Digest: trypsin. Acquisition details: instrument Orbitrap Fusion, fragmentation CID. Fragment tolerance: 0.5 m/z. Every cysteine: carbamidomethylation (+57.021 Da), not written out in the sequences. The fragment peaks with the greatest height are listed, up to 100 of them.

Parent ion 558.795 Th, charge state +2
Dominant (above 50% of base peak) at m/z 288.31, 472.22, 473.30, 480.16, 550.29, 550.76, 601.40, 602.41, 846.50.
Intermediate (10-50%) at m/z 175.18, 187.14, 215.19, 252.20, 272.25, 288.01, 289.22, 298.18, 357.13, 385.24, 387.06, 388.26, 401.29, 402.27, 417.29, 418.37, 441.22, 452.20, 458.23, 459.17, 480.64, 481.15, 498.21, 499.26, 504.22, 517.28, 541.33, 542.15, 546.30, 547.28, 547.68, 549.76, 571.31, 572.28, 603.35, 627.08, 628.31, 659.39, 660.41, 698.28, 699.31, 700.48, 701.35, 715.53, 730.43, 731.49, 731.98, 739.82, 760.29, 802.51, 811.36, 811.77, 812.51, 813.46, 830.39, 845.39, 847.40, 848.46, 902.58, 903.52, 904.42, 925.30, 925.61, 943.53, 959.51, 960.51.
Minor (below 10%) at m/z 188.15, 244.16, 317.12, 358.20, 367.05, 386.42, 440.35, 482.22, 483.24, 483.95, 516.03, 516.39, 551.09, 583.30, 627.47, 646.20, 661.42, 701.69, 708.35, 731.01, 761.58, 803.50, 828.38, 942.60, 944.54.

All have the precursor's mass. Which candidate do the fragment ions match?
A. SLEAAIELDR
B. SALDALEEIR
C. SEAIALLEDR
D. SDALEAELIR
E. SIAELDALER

(B)
In terms of matched b and y ions, the counts are 6 for A, 14 for B, 7 for C, 9 for D and 11 for E.

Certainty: near certain, 99%
Fragment annotation: 288.31: y2, 480.16: y8 2+, 550.29: parent-H2O 2+, 546.30: y4, 175.18: y1, 272.25: b3, 659.39: y5, 417.29: y3, 458.23: b5, 730.43: y6, 845.39: y7, 571.31: b6, 387.06: b4, 811.36: b8-H2O, 244.16: a3, 440.35: b5-H2O, 942.60: b9